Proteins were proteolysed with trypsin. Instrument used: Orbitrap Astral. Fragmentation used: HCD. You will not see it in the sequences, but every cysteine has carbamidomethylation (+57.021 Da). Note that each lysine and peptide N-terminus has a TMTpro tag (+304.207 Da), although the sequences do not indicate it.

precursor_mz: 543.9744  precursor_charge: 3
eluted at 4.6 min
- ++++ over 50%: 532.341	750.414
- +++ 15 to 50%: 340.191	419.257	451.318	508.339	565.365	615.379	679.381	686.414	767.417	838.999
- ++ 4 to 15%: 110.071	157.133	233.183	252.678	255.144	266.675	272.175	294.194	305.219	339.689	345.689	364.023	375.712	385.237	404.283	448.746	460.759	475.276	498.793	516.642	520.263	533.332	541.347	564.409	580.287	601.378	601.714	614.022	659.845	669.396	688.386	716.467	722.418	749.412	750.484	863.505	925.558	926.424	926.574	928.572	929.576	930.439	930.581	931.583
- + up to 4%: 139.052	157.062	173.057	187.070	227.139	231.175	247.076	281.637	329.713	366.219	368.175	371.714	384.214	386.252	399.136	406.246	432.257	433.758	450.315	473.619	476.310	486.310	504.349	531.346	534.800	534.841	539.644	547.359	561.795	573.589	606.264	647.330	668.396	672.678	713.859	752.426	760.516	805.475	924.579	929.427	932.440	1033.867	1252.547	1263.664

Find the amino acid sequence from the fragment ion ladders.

The precursor at m/z 543.9744 with charge 3+ has a neutral mass of 1628.901 Da.

y ladder from the C-terminus, baseline water + proton = 19.018:
y1 451.318: +432.300 = K(+304.21)
y2 508.339: +57.021 = G
y3 565.365: +57.026 = G
y5 767.417: +202.052 = a gap consistent with D + S
Difference between MH+ and the last y ion: 862.49 = a stretch of undetermined residues

From the N-terminus, the b series, with one proton (1.007) as its origin:
b1 419.257: +418.250 = N with the terminal +304.21
b2 532.341: +113.084 = L/I
b3 679.381: +147.040 = M(+15.99)
b4 750.414: +71.033 = A
b5 863.505: +113.091 = L/I

Partial sequence: NLM(+15.99)AL<gap 202.052>GGK. L = Leu or Ile.

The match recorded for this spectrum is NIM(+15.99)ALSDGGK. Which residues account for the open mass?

SD accounts for the 202.052 gap (calc. 202.059).
The whole peptide comes to 1628.905 Da, against 1628.901 measured.

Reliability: very strong
Identified fragments:
173.057 internal DG
384.214 y5²⁺
419.257 b1
451.318 y1
504.349 a2
508.339 y2
532.341 b2
565.365 y3
615.379 b3-CH4SO
679.381 b3
686.414 b4-CH4SO
722.418 a4
749.412 y5-H2O
750.414 b4
767.417 y5
863.505 b5